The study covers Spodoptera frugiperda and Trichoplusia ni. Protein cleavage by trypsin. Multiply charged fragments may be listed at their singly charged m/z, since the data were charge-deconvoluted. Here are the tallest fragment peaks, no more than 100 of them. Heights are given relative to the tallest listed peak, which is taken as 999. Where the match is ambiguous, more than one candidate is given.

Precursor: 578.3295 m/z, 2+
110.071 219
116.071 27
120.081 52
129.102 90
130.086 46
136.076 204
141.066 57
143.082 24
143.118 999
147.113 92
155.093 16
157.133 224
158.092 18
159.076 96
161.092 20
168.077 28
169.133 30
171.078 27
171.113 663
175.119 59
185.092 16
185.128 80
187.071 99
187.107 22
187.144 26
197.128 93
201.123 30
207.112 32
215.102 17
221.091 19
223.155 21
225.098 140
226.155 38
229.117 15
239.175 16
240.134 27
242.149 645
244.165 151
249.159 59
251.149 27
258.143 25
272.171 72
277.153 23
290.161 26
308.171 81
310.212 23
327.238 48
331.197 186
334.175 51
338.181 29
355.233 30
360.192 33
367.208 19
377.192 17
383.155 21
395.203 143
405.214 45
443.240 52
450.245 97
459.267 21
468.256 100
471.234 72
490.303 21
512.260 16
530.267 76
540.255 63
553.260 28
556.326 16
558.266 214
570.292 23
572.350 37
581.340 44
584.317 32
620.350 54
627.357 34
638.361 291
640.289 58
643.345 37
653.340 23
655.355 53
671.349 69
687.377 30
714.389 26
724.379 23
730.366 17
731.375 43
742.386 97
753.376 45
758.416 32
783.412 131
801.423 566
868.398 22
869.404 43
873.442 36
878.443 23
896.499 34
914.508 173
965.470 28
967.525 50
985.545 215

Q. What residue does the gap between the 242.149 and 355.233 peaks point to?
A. With a residue mass of 113.084, leucine or isoleucine (L/I) matches the gap of 113.084.

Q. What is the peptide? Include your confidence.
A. GIALYGLHSPK
Chance of being right: 99%

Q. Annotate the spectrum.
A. 110.071 is imm. H, 129.102 is y1-H2O, 130.086 is y1-NH3, 136.076 is imm. Y, 143.118 is a2, 147.113 is y1, 157.133 is int IA-CO, 171.113 is b2, 185.092 is int SP, 185.128 is int IA, 221.091 is int YG, 223.155 is int LH-CO, 225.098 is int HS, 226.155 is y2-H2O, 242.149 is b3, 244.165 is y2, 249.159 is int LY-CO, 251.149 is int LH, 277.153 is int LY, 308.171 is int GLH, 327.238 is a4, 331.197 is y3, 334.175 is int LYG, 338.181 is int LHS, 355.233 is b4, 395.203 is int GLHS, 405.214 is int ALYG, 450.245 is y4-H2O, 468.256 is y4, 471.234 is int YGLH, 581.340 is y5, 620.350 is y6-H2O, 638.361 is y6, 783.412 is y7-H2O, 801.423 is y7, 896.499 is y8-H2O, 914.508 is y8, 967.525 is y9-H2O, 985.545 is y9

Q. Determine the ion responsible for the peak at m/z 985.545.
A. The peak at m/z 985.545 is y9: the last 9 residues (ALYGLHSPK), charge 1+.

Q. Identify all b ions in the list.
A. b2, b3 and b4.

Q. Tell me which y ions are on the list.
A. y1, y2, y3, y4, y5, y6, y7, y8 and y9.

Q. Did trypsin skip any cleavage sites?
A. None.